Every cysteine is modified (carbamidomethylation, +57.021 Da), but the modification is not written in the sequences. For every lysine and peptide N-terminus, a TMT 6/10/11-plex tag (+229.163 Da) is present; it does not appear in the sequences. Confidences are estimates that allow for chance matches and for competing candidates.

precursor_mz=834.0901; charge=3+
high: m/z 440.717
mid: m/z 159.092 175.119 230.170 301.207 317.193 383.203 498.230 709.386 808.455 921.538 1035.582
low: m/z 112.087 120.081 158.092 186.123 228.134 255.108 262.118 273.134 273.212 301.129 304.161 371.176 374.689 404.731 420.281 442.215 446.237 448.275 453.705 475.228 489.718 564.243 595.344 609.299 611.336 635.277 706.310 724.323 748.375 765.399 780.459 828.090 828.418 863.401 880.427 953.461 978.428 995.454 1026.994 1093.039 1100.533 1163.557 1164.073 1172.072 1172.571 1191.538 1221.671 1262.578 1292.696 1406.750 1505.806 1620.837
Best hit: AFFNVINWANVN[+0.9840]DRYEAAR
Match probability: 99%
Lower-ranked matches: none in contention
Modified residues: deamidation on N12; Backbone bonds with an ion: 17 of 18; Source protein: superoxide dismutase (MnSOD, I6LKW8); Order taken from the database: none
Matched peaks:
175.119	y1
317.193	y3
446.237	y4
609.299	y5
765.399	y6
383.203	y6++
880.427	y7
440.717	y7++
995.454	y8
498.230	y8++
953.461	y16++
1026.994	y17++
1100.533	y18++
301.207	b1
448.275	b2
595.344	b3
709.386	b4
808.455	b5
921.538	b6
1035.582	b7
1221.671	b8
1292.696	b9
1406.750	b10
1505.806	b11
1620.837	b12
158.092	y1-NH3
748.375	y6-NH3
374.689	y6-NH3++
863.401	y7-NH3
978.428	y8-NH3
489.718	y8-NH3++
1191.538	y10-NH3
1262.578	y11-NH3
273.212	a1
420.281	a2
780.459	a5
828.090	precursor-H2O+++
828.418	precursor-NH3+++
228.134	int. IN
262.118	int. FN
273.134	int. NW-CO
301.129	int. NW
564.243	int. DRYE
112.087	Imm-R-NH3
120.081	Imm-F
159.092	Imm-W
230.170	cleaved tag

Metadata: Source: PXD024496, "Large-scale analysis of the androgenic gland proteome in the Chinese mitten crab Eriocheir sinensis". Material from Eriocheir sinensis was analysed. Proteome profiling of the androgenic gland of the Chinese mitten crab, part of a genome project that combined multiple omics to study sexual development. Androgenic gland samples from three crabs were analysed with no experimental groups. Experimental condition: material: androgenic gland. The protease here was trypsin. Instrument = Q Exactive HF; fragmentation = HCD.